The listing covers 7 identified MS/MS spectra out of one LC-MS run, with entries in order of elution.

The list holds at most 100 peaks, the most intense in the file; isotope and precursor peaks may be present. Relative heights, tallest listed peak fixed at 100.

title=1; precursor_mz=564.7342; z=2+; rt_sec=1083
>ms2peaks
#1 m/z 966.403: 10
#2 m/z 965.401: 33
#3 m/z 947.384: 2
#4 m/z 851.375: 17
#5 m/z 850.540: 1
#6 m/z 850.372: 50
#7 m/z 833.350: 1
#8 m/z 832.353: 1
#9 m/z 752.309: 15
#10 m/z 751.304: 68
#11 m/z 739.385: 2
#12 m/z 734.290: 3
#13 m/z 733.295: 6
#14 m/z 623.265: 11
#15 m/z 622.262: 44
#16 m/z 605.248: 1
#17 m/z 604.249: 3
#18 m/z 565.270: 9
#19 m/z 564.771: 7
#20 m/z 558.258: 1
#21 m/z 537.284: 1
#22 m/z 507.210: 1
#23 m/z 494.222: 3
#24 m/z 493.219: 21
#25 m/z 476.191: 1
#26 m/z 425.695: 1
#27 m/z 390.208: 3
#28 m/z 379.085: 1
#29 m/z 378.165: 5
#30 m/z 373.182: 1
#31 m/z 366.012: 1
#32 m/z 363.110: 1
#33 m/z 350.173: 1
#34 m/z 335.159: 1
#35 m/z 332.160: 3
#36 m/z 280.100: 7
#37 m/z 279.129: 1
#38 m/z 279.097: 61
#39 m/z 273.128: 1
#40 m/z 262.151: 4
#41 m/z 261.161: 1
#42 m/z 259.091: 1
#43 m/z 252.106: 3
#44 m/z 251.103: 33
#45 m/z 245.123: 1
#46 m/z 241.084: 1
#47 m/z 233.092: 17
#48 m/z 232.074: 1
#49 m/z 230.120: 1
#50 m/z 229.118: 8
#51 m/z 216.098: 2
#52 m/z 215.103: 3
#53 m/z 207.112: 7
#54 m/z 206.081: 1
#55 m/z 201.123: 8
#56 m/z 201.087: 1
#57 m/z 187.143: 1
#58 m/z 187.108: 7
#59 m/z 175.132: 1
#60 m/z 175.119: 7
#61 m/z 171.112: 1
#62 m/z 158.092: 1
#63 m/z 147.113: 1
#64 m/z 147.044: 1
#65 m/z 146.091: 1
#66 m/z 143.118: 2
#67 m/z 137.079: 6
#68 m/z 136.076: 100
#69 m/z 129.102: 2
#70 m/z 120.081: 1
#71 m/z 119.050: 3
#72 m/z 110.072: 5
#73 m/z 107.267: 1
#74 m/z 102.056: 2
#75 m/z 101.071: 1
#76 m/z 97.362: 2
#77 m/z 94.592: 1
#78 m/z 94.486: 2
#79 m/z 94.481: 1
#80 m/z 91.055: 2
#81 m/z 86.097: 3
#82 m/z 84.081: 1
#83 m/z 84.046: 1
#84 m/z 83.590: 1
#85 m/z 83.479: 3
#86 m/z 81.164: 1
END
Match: YDVEECQSR
ID confidence: 90%
Peaks accounted for: immonium E-H2O (84.046), immonium Q (101.071), immonium E (102.056), immonium Y (136.076), immonium Y M+1 (137.079), y1-NH3+ (158.092), y1+ (175.119), internal DV-CO (187.108), internal VE-CO (201.123), internal DV (215.103), internal QS (216.098), internal VE (229.118), internal VE M+1 (230.120), internal CQ (232.074), internal EE-H2O (241.084), y2-NH3+ (245.123), a2+ (251.103), a2+ M+1 (252.106), internal EE (259.091), y2+ (262.151), b2+ (279.097), b2+ M+1 (280.100), a3+ (350.173), y3-NH3+ (373.182), b3+ (378.165), y3+ (390.208), y4-NH3+ (476.191), y4+ (493.219), y4+ M+1 (494.222), b4+ (507.210), y5-H2O+ (604.249), y5-H2O+ M+1 (605.248), y5+ (622.262), y5+ M+1 (623.265), y6-H2O+ (733.295), y6+ (751.304), y6+ M+1 (752.309), y7-NH3+ (833.350), y7+ (850.372), y7+ M+1 (851.375), y8-H2O+ (947.384), y8+ (965.401), y8+ M+1 (966.403)

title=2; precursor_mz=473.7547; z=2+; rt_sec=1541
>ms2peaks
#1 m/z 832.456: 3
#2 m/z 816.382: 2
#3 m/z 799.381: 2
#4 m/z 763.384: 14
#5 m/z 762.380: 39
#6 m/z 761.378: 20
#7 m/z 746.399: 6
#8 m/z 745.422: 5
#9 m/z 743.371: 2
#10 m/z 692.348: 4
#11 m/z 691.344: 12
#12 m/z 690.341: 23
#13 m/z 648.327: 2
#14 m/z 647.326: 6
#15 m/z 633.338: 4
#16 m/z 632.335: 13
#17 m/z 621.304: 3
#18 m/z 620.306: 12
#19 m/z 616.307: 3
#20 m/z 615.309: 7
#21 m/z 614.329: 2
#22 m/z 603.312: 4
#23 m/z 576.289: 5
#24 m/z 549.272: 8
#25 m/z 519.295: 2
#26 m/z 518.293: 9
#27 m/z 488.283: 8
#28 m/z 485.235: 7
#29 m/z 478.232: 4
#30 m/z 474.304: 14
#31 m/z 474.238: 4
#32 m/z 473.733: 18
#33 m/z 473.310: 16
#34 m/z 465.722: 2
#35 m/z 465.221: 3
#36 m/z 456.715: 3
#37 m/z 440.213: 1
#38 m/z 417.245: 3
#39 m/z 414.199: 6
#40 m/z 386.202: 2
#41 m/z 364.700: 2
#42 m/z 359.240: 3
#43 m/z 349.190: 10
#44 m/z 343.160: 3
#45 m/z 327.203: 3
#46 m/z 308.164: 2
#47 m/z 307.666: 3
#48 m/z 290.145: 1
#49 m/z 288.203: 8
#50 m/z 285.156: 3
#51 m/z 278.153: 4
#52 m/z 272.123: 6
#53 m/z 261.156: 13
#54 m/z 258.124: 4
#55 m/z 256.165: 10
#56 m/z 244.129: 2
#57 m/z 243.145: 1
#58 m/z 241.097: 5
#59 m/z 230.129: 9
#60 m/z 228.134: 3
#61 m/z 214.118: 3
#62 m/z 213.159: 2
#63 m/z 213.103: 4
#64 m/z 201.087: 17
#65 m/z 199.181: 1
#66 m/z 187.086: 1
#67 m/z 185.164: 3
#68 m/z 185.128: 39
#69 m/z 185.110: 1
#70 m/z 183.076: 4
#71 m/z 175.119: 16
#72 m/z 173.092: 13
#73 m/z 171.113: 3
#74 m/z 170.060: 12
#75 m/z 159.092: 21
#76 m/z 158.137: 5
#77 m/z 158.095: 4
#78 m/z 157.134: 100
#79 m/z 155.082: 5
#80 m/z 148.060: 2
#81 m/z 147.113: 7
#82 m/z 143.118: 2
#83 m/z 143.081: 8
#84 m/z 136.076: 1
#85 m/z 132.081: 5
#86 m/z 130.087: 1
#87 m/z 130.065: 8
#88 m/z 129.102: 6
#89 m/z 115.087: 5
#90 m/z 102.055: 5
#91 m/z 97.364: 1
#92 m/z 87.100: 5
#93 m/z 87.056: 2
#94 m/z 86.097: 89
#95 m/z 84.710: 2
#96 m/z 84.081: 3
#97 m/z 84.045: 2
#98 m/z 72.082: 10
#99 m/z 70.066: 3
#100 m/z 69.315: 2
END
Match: AIAAAAEAMK
ID confidence: 99%
Peaks accounted for: immonium E-H2O (84.045), immonium K-NH3 (84.081), immonium L/I (86.097), immonium L/I M+1 (87.100), immonium E (102.055), internal AA-CO (115.087), y1-H2O+ (129.102), y1-NH3+ (130.087), internal AA (143.081), y1+ (147.113), a2+ (157.134), a2+ M+1 (158.137), internal AE-CO (173.092), internal AE-H2O (183.076), b2+ (185.128), internal AE (201.087), internal AAA (214.118), b3+ (256.165), internal AAE (272.123), y2+ (278.153), internal AAAA (285.156), b4+ (327.203), internal AAAE (343.160), y3+ (349.190), y4+ (478.232), y5+ (549.272), y6+ (620.306), y6+ M+1 (621.304), y8+ (762.380), y8+ M+1 (763.384)
Likely also present: WASDEAIR (2+, m/z 474.23): y1+ (175.119), b2+ (258.124), y2+ (288.203), y3+ (359.240), y4+ (488.283), y5+ (603.312), y6+ (690.341), y7+ (761.378)

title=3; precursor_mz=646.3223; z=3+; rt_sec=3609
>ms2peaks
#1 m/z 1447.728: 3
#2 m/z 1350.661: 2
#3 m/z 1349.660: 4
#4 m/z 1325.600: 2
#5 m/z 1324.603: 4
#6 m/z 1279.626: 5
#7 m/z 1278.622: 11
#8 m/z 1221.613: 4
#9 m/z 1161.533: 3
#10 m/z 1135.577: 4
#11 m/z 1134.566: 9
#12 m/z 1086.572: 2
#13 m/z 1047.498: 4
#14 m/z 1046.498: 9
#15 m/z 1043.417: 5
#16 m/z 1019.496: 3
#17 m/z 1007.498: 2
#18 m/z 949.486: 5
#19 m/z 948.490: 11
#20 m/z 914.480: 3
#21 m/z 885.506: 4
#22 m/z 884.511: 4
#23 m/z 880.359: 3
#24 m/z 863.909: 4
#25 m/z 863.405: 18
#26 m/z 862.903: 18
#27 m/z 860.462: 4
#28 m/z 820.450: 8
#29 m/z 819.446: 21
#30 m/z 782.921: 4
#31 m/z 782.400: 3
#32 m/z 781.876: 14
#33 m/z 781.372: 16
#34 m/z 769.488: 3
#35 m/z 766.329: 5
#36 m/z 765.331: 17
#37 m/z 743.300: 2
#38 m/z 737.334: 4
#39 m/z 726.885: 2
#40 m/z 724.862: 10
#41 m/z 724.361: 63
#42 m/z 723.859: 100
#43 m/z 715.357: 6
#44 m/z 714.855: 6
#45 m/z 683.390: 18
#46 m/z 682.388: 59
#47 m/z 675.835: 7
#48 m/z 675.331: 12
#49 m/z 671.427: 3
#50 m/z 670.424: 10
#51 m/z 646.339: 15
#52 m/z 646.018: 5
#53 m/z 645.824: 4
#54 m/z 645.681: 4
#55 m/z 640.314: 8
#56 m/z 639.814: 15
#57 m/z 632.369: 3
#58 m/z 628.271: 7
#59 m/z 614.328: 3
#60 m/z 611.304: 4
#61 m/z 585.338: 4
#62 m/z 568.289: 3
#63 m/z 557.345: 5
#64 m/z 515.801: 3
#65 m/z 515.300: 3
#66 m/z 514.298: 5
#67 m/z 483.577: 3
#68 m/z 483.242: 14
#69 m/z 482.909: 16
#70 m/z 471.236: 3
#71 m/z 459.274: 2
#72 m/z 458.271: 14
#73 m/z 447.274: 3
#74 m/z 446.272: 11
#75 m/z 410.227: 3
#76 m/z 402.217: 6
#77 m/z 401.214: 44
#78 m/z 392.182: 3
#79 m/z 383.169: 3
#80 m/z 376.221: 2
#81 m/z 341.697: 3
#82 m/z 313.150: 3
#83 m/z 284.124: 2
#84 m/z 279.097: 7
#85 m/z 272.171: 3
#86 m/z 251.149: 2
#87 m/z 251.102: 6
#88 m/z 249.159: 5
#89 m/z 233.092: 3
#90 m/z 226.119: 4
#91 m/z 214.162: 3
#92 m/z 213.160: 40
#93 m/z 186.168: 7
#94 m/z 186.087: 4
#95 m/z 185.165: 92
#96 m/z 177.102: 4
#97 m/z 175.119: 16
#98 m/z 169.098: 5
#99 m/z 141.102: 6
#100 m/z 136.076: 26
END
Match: VIYDPAGSWEHPAIPER
ID confidence: 99%
Peaks accounted for: immonium Y (136.076), internal PA-CO (141.102), internal PA (169.098), y1+ (175.119), a2+ (185.165), a2+ M+1 (186.168), b2+ (213.160), b2+ M+1 (214.162), internal PAG (226.119), internal YD-CO (251.102), internal YD (279.097), internal DPA (284.124), internal PAGS (313.150), y6++ (341.697), b3+ (376.221), internal IYD (392.182), y3+ (401.214), y3+ M+1 (402.217), y7++ (410.227), y4+ (514.298), y4+ M+1 (515.300), y5+ (585.338), y10++ (611.304), internal PAGSWE (628.271), y11++ (639.814), y11++ M+1 (640.314), y12++ (675.331), y12++ M+1 (675.835), y6+ (682.388), y6+ M+1 (683.390), y13-H2O++ (714.855), y13-H2O++ M+1 (715.357), y13++ (723.859), y13++ M+1 (724.361), y13++ M+2 (724.862), y14++ (781.372), y14++ M+1 (781.876), y7+ (819.446), y7+ M+1 (820.450), y15++ (862.903), y15++ M+1 (863.405), y15++ M+2 (863.909), y8+ (948.490), y8+ M+1 (949.486), y9+ (1134.566), y9+ M+1 (1135.577), y11+ (1278.622), y11+ M+1 (1279.626), y12+ (1349.660), y12+ M+1 (1350.661)

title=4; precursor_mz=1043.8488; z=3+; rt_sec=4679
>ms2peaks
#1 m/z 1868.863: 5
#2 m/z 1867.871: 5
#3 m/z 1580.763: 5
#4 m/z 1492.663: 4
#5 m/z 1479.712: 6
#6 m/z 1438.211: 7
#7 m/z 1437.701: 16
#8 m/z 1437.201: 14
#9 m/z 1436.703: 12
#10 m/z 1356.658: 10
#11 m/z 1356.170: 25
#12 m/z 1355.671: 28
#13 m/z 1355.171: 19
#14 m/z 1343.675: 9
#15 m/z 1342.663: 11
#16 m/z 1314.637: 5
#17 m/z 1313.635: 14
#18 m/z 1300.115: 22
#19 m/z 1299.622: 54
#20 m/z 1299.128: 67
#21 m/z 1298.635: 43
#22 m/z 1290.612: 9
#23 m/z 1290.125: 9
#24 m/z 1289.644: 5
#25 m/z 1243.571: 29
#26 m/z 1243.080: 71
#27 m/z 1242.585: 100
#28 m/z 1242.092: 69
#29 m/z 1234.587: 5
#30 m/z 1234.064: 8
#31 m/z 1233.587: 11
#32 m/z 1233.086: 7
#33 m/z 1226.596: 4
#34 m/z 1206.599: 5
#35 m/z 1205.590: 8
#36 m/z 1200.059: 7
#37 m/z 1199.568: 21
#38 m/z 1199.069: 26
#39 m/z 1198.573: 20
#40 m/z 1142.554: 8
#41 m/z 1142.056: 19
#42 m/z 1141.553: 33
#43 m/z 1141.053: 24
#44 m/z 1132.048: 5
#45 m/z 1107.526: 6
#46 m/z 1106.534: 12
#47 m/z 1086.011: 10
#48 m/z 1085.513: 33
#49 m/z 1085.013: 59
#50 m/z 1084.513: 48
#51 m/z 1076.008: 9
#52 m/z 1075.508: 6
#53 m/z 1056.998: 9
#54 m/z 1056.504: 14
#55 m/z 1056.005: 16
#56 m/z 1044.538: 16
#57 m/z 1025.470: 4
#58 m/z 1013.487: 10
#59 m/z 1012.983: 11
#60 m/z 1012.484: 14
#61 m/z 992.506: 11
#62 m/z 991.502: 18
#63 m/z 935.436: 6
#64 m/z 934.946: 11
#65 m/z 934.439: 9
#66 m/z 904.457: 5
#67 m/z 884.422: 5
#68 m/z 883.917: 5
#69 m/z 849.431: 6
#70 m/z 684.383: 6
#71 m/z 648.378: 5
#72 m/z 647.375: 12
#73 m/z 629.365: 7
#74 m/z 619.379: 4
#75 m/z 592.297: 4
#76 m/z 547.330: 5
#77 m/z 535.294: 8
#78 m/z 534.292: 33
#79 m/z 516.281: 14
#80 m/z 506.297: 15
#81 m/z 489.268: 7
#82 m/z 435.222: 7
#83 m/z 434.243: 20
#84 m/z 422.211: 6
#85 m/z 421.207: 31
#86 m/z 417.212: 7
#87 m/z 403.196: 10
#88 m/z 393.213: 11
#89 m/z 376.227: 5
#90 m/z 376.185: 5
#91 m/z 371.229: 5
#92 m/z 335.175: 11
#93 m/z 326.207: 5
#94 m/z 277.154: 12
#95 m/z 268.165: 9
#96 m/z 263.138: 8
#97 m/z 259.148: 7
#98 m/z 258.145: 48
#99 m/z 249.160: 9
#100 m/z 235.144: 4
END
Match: SAVYLLSDLGSGVTGETHHVDSGYHIVGMK
ID confidence: 99%
Peaks accounted for: internal VY-CO (235.144), internal YL-CO (249.160), b3+ (258.145), b3+ M+1 (259.148), internal VY (263.138), internal YL (277.154), y3+ (335.175), a4+ (393.213), b4-H2O+ (403.196), y4-NH3+ (417.212), b4+ (421.207), b4+ M+1 (422.211), y4+ (434.243), a5+ (506.297), b5-H2O+ (516.281), b5+ (534.292), b5+ M+1 (535.294), y5+ (547.330), a6+ (619.379), b6-H2O+ (629.365), b6+ (647.375), b6+ M+1 (648.378), y6+ (684.383), b8+ (849.431), y16++ (883.917), y16++ M+1 (884.422), y8+ (904.457), y17++ (934.439), y17++ M+1 (934.946), y9+ (991.502), y9+ M+1 (992.506), y19++ (1012.484), y19++ M+1 (1012.983), y19++ M+2 (1013.487), y20++ (1056.005), y20++ M+1 (1056.504), y20++ M+2 (1056.998), y21-H2O++ (1075.508), y21-H2O++ M+1 (1076.008), y21++ (1084.513), y21++ M+1 (1085.013), y21++ M+2 (1085.513), y21++ M+3 (1086.011), y10+ (1106.534), y22-H2O++ (1132.048), y22++ (1141.053), y22++ M+1 (1141.553), y22++ M+2 (1142.056), y22++ M+3 (1142.554), y23++ (1198.573), y23++ M+1 (1199.069), y23++ M+2 (1199.568), y11+ (1205.590), y11+ M+1 (1206.599), y24-H2O++ (1233.086), y24-NH3++ (1233.587), y24++ (1242.092), y24++ M+1 (1242.585), y24++ M+2 (1243.080), y24++ M+3 (1243.571), y25-NH3++ (1290.125), y25++ (1298.635), y25++ M+1 (1299.128), y25++ M+2 (1299.622), y25++ M+3 (1300.115), y12+ (1342.663), y12+ M+1 (1343.675), y26++ (1355.171), y26++ M+1 (1355.671), y26++ M+2 (1356.170), y27++ (1436.703), y27++ M+1 (1437.201), y27++ M+2 (1437.701), y27++ M+3 (1438.211), y13+ (1479.712), y14+ (1580.763), y17+ (1867.871), y17+ M+1 (1868.863)

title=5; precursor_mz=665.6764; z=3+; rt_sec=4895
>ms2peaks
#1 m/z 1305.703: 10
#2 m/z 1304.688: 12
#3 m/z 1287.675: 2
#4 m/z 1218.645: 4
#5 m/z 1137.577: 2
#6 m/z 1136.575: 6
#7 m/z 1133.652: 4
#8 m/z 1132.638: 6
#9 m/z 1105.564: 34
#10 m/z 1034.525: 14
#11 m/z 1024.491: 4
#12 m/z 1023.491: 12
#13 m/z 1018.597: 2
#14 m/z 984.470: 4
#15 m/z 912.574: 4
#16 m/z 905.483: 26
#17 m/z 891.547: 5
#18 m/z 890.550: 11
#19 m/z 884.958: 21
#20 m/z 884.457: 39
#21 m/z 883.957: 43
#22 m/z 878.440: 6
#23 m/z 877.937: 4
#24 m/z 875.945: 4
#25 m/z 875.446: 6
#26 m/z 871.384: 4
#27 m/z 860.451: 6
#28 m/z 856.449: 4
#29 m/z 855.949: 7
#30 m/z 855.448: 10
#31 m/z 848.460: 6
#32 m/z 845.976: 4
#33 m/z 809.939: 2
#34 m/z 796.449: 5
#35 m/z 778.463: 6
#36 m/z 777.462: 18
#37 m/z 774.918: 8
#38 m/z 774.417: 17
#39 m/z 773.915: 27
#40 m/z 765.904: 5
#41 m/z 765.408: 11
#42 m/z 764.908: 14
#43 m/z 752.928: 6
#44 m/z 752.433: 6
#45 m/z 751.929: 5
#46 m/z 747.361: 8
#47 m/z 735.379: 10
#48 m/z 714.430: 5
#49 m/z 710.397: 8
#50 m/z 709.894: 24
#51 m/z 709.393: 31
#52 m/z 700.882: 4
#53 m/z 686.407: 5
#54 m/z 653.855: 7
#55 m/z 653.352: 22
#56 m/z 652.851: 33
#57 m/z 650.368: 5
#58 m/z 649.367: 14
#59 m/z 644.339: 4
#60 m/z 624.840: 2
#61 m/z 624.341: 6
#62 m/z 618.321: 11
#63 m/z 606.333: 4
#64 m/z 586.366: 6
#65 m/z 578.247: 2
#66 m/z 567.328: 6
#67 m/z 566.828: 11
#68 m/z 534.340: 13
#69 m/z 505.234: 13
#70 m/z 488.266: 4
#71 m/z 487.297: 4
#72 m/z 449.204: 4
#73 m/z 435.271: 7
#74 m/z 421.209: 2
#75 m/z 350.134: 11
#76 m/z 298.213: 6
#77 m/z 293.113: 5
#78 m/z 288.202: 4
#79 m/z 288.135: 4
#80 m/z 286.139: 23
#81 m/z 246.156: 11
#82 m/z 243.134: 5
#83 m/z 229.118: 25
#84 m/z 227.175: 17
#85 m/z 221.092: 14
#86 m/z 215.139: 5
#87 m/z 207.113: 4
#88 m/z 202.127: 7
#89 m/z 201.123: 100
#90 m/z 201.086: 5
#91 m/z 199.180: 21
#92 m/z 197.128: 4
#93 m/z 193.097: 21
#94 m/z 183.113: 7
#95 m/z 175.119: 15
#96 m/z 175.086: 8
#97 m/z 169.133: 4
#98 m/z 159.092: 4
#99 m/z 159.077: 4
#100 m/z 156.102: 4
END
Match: DLGYELGDNQLKDVFIR
ID confidence: 99%
Peaks accounted for: y1+ (175.119), internal GY-CO (193.097), a2+ (201.123), a2+ M+1 (202.127), internal EL-CO (215.139), internal GY (221.092), b2+ (229.118), internal EL (243.134), b3+ (286.139), y2+ (288.202), internal YE (293.113), internal GYE (350.134), a4+ (421.209), y3+ (435.271), b4+ (449.204), y4+ (534.340), y9++ (566.828), y9++ M+1 (567.328), b5+ (578.247), y10++ (624.341), y10++ M+1 (624.840), y11-NH3++ (644.339), y5+ (649.367), y5+ M+1 (650.368), y11++ (652.851), y11++ M+1 (653.352), y11++ M+2 (653.855), y12-NH3++ (700.882), y12++ (709.393), y12++ M+1 (709.894), y12++ M+2 (710.397), y13-H2O++ (764.908), y13-H2O++ M+1 (765.408), y13-H2O++ M+2 (765.904), y13++ (773.915), y13++ M+1 (774.417), y13++ M+2 (774.918), y6+ (777.462), y6+ M+1 (778.463), y14++ (855.448), y14++ M+1 (855.949), y14++ M+2 (856.449), y15-NH3++ (875.446), y15-NH3++ M+1 (875.945), y15++ (883.957), y15++ M+1 (884.457), y15++ M+2 (884.958), y7+ (890.550), y7+ M+1 (891.547), y8+ (1018.597), y9+ (1132.638), y11-NH3+ (1287.675), y11+ (1304.688), y11+ M+1 (1305.703)

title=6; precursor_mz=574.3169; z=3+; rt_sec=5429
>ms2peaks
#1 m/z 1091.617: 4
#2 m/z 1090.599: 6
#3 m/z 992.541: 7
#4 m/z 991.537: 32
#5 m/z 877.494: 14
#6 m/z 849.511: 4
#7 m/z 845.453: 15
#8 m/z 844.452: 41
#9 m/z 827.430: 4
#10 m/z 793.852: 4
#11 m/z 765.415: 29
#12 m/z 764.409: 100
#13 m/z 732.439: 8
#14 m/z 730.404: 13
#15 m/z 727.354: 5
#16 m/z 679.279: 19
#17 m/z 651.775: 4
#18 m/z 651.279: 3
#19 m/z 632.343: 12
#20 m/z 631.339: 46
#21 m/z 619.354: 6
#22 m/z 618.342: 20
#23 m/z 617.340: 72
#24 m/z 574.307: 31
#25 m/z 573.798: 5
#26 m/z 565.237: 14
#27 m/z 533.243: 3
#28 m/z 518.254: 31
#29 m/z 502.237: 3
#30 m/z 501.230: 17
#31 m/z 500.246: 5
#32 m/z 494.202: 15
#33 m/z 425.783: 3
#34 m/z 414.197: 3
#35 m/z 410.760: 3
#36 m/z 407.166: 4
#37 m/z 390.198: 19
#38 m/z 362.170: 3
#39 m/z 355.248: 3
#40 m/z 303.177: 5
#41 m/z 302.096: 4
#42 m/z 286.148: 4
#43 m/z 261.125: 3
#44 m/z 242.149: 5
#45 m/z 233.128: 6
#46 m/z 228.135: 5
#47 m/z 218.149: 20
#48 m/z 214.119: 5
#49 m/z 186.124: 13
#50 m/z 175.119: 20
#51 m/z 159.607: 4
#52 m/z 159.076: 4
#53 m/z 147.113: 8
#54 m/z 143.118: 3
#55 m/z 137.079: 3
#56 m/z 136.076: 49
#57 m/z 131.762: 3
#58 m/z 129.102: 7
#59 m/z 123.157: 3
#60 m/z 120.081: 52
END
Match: RVVFDFINVIQGDAK
ID confidence: 99%
Peaks accounted for: b2-NH3++ (120.081), y1-H2O+ (129.102), y1+ (147.113), internal NV-CO (186.124), internal NV (214.119), y2+ (218.149), internal IN (228.135), internal IQ (242.149), b3+ (355.248), internal VFD (362.170), y4+ (390.198), internal IQGD (414.197), y5-H2O+ (500.246), y5-NH3+ (501.230), y5-NH3+ M+1 (502.237), y5+ (518.254), b5+ (617.340), b5+ M+1 (618.342), y6+ (631.339), y6+ M+1 (632.343), y7+ (730.404), b6+ (764.409), b6+ M+1 (765.415), y8-NH3+ (827.430), y8+ (844.452), y8+ M+1 (845.453), b7+ (877.494), b8+ (991.537), b8+ M+1 (992.541), b9+ (1090.599)

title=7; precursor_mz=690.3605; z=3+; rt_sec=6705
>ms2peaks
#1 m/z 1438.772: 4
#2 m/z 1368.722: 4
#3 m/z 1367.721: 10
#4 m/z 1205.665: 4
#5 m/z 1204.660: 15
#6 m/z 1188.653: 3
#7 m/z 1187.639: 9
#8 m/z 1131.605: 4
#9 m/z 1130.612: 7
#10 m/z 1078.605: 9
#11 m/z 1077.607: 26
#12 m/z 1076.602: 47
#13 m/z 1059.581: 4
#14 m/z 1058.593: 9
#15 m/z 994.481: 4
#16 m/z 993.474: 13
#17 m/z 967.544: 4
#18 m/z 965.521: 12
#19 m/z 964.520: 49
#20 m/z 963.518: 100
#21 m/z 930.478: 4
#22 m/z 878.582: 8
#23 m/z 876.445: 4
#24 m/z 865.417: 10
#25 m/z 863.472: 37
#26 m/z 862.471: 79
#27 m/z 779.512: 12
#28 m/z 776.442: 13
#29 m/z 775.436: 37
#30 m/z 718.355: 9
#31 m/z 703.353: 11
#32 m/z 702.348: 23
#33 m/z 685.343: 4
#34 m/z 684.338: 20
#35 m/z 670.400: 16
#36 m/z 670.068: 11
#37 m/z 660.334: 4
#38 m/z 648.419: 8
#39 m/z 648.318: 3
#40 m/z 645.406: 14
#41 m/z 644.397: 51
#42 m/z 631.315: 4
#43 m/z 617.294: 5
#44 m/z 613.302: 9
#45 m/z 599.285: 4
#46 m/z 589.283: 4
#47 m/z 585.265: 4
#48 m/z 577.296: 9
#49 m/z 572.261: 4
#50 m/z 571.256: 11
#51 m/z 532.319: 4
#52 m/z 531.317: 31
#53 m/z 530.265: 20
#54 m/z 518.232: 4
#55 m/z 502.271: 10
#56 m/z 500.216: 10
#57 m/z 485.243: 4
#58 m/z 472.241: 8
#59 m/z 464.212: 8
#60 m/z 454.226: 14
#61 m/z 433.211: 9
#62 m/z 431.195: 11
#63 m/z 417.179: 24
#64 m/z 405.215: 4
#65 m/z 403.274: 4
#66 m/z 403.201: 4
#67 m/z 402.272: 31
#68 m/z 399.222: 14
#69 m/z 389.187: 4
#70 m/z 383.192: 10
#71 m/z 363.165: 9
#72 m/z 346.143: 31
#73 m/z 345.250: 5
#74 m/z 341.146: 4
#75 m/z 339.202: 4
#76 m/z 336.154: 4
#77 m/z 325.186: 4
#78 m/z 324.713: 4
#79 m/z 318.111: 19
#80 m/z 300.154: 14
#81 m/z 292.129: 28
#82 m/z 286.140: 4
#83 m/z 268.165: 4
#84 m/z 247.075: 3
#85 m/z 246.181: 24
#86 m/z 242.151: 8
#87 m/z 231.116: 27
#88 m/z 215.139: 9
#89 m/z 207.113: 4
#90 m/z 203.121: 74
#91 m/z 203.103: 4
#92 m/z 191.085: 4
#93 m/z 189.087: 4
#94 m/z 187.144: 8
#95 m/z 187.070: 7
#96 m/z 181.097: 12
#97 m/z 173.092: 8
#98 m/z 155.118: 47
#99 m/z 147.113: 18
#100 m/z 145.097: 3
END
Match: VMDAITAYQLTSMLEGVVK
ID confidence: 99%
Peaks accounted for: internal TA-CO (145.097), y1+ (147.113), internal TA (173.092), internal DA (187.070), internal IT-CO (187.144), internal TS (189.087), a2+ (203.121), internal IT (215.139), b2+ (231.116), internal QL (242.151), y2+ (246.181), internal MD (247.075), internal EGV (286.140), internal YQ (292.129), internal DAI (300.154), internal MDA (318.111), internal TAY (336.154), y3+ (345.250), b3+ (346.143), internal AYQ (363.165), a4+ (389.187), internal LEGV (399.222), y4+ (402.272), y4+ M+1 (403.274), internal YQL (405.215), b4+ (417.179), internal MDAI (431.195), internal LTSM (433.211), internal TAYQ (464.212), a5+ (502.271), b5+ (530.265), y5+ (531.317), y5+ M+1 (532.319), b6-H2O+ (613.302), b6+ (631.315), y6+ (644.397), y6+ M+1 (645.406), b7-H2O+ (684.338), b7-H2O+ M+1 (685.343), b7+ (702.348), b7+ M+1 (703.353), y7+ (775.436), y7+ M+1 (776.442), y8+ (862.471), y8+ M+1 (863.472), b8+ (865.417), y9+ (963.518), y9+ M+1 (964.520), y9+ M+2 (965.521), b9+ (993.474), b9+ M+1 (994.481), y10-H2O+ (1058.593), y10-NH3+ (1059.581), y10+ (1076.602), y10+ M+1 (1077.607), y10+ M+2 (1078.605), y11-NH3+ (1187.639), y11+ (1204.660), y11+ M+1 (1205.665), y12+ (1367.721), y12+ M+1 (1368.722), y13+ (1438.772)

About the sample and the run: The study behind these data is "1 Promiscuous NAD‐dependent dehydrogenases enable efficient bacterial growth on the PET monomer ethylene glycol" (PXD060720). The sample material stems from Paracoccus denitrificans SD1. Experimental condition: material: cells. Proteolytic enzyme: trypsin. Instrument used: Orbitrap Exploris 480. Fragmentation used: HCD.